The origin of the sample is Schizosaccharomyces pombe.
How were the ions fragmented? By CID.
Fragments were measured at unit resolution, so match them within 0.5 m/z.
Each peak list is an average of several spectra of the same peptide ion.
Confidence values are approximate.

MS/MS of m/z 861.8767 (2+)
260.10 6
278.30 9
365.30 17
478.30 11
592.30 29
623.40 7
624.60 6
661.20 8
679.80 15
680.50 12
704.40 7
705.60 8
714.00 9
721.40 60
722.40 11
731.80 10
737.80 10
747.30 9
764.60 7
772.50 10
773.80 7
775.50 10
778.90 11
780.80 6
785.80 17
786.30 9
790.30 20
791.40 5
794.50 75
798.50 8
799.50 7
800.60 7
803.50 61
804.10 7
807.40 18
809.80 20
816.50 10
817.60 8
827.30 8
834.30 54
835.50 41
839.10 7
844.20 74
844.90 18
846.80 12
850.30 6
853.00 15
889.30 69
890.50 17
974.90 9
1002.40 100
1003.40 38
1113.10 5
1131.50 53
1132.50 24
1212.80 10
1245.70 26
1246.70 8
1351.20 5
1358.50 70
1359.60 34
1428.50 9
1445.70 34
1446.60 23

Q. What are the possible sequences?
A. HSFC(cam)EEVIENLSC(cam)V [99%]

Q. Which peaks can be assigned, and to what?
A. 260.10 [y2-H2O]; 278.30 [y2]; 365.30 [y3]; 478.30 [y4]; 592.30 [y5]; 623.40 [b10++]; 661.20 [b5]; 679.80 [b11++]; 704.40 [y6-NH3]; 721.40 [y6]; 722.40 [y6 isotope]; 790.30 [b6]; 791.40 [b6 isotope]; 803.50 [b13++]; 816.50 [y7-H2O]; 834.30 [y7]; 853.00 [p-H2O++]; 889.30 [b7]; 1002.40 [b8]; 1003.40 [b8 isotope]; 1131.50 [b9]; 1132.50 [b9 isotope]; 1245.70 [b10]; 1246.70 [b10 isotope]; 1358.50 [b11]; 1359.60 [b11 isotope]; 1428.50 [b12-NH3]; 1445.70 [b12]; 1446.60 [b12 isotope]